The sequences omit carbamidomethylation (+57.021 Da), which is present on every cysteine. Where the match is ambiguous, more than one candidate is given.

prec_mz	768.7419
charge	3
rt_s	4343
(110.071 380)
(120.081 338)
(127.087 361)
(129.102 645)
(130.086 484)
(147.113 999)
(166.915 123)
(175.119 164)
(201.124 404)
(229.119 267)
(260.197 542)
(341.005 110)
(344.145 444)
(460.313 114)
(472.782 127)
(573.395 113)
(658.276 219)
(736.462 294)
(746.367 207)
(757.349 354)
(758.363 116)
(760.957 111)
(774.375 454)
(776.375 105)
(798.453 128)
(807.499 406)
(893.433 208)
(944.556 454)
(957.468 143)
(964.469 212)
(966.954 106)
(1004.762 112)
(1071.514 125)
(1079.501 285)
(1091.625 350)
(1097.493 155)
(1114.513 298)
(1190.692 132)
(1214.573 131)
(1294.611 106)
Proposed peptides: {"EREENVK(carb)ADVFHAYLSLLK": "95%"}
Molecular formula: C103H162N28O32 | Matched intensity: 64% | Protein match: Cullin-associated NEDD8-dissociated protein 1 (CAND1, Q86VP6)
Peak annotations:
y1: 147.113
y1-H2O: 129.102
y2: 260.197
y1-NH3: 130.086
y8: 944.556
y7: 807.499
int. LS: 201.124
H immonium: 110.071
b6: 757.349
y9: 1091.625
F immonium: 120.081
b9: 1114.513
y6: 736.462
b5: 658.276
b9-NH3: 1097.493
b16-H2O 2+: 957.468
y10: 1190.692
y8 2+: 472.782
y4: 460.313
y5: 573.395

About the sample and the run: Species sampled: Homo sapiens. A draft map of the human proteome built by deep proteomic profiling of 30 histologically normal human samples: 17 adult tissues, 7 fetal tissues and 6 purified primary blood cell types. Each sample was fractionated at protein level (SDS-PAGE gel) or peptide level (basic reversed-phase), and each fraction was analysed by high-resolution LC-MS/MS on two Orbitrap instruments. Experimental condition: clinical group: histologically normal; time: adult; material: CD4+ T cells; extract: SDS-PAGE gel protein fractionation; method: gel fractionation, LTQ Orbitrap Velos; fraction: 36. For digestion, trypsin was used. MS2 fragmentation method: HCD.